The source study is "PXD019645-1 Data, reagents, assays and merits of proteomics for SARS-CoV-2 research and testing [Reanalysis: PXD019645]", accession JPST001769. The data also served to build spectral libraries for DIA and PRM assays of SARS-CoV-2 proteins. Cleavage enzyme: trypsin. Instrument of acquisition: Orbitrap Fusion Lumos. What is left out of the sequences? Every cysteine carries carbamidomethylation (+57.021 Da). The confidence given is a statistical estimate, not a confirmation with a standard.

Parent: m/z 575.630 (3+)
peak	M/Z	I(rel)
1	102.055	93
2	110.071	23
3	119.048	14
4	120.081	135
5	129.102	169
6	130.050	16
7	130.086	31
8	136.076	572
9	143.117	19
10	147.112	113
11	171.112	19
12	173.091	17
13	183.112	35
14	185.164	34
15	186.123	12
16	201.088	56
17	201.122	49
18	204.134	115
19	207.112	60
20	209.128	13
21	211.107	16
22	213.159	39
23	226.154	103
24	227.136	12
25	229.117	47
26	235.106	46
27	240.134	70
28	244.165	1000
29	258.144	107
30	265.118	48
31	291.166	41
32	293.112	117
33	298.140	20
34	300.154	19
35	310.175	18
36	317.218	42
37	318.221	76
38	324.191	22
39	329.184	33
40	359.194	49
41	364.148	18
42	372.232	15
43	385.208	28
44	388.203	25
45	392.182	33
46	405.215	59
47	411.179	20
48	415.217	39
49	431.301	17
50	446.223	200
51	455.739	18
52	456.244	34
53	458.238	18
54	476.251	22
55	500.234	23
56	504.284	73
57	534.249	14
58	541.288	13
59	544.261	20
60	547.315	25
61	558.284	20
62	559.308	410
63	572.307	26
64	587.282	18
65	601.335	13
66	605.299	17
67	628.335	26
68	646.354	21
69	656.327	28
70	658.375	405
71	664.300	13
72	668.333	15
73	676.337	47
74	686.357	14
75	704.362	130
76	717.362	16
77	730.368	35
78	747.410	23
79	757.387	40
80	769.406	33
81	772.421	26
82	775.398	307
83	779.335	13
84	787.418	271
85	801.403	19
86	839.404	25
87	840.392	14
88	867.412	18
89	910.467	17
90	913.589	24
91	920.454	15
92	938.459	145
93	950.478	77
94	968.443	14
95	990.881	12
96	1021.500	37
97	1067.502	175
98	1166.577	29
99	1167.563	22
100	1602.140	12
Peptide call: FKEVAEAYEVLSDPK
Confidence: 99%
Next best: none
Modified residues: none; Calculated monoisotopic mass: 1723.8669 Da; Matched intensity: 82%; Neutral mass: 1723.868 Da; Residues the ladder does not order: F1-E3, A5-E6
Fragment annotation: immonium E = 102.055 | immonium F = 120.081 | y1-H2O = 129.102 | y1-NH3 = 130.086 | immonium Y = 136.076 | int(VA-CO) = 143.117 | y1 = 147.112 | int(VA) = 171.112 | int(AE-CO) = 173.091 | int(LS-H2O) = 183.112 | int(VL-CO) = 185.164 | int(AE) = 201.088 | int(LS) = 201.122 | int(AY-CO) = 207.112 | int(EV-H2O) = 211.107 | int(VL) = 213.159 | y2-H2O = 226.154 | y2-NH3 = 227.136 | int(EV) = 229.117 | int(AY) = 235.106 | int(KE-H2O) = 240.134 | y2 = 244.165 | int(KE) = 258.144 | int(YE-CO) = 265.118 | int(YE) = 293.112 | int(EVA) = 300.154 | y3 = 359.194 | int(EAY) = 364.148 | y7-H2O++ = 385.208 | b7++ = 388.203 | int(YEV) = 392.182 | b3 = 405.215 | int(VLSD) = 415.217 | y4 = 446.223 | b4 = 504.284 | b9++ = 534.249 | b5-NH3 = 558.284 | y5 = 559.308 | y6 = 658.375 | b6-H2O = 686.357 | b6 = 704.362 | b7-H2O = 757.387 | y7-H2O = 769.406 | b7 = 775.398 | y7 = 787.418 | a8 = 910.467 | b8-H2O = 920.454 | b8 = 938.459 | y8 = 950.478 | b9 = 1067.502 | b10 = 1166.577